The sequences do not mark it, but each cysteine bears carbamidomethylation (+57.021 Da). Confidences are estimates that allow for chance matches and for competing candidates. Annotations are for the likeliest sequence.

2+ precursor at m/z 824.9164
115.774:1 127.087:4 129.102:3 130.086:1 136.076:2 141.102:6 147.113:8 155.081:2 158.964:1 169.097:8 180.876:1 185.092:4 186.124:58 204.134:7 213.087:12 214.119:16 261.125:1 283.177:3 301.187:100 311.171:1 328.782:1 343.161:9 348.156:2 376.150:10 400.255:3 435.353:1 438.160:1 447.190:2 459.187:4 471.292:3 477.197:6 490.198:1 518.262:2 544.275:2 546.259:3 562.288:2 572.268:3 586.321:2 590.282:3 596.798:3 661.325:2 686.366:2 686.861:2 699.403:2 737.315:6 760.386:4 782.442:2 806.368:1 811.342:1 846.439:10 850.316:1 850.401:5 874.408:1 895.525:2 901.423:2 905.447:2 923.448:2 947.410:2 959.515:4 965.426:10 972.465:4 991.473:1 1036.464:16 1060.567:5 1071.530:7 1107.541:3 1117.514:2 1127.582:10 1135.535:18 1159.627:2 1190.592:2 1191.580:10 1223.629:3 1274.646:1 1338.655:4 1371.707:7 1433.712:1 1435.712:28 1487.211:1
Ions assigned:
127.09,int. PG-CO
129.10,y1-H2O
130.09,y1-NH3
136.08,immonium Y
147.11,y1
155.08,int. PG
185.09,int. PD-CO
186.12,a2
204.13,y2
213.09,int. PD
214.12,b2
261.13,int. LM(+15.99)
283.18,a3
301.19,y3
311.17,b3
376.15,int. PDY
400.26,y4
447.19,int. M(+15.99)LDA
471.29,y5
477.20,int. PDYT
586.32,y6
590.28,int. PDYTL
661.33,y12-NH3^2
699.40,y7
737.32,int. PDYTLM(+15.99)
782.44,y8-CH4SO
846.44,y8
895.53,y9-CH4SO
959.52,y9
1060.57,y10
1223.63,y11
1338.66,y12
1371.71,y13-CH4SO
1435.71,y13
Top candidate: NVPDYTLM(+15.99)LDAVPGK (secure)
Precursor mass error: +0.3 ppm | Bonds covered: 13 of 14 | Precursor neutral mass: 1647.818 Da | Cleavage: one end was not made by the enzyme

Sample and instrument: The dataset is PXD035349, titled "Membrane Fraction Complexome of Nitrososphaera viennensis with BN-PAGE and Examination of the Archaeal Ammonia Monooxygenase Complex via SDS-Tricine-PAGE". Species sampled: Nitrososphaera viennensis EN76. Sample conditions: strain: EN76; material: membrane fraction; medium: freshwater medium with ammonium chloride and pyruvate; setting: continuous bioreactor culture; extract: n-dodecyl-beta-D-maltoside solubilised membrane proteins, gel bands. Proteins were cut into peptides with trypsin. Measured on Q Exactive HF. Fragment m/z values are singly charged equivalents where a charge could be assigned, and as recorded otherwise.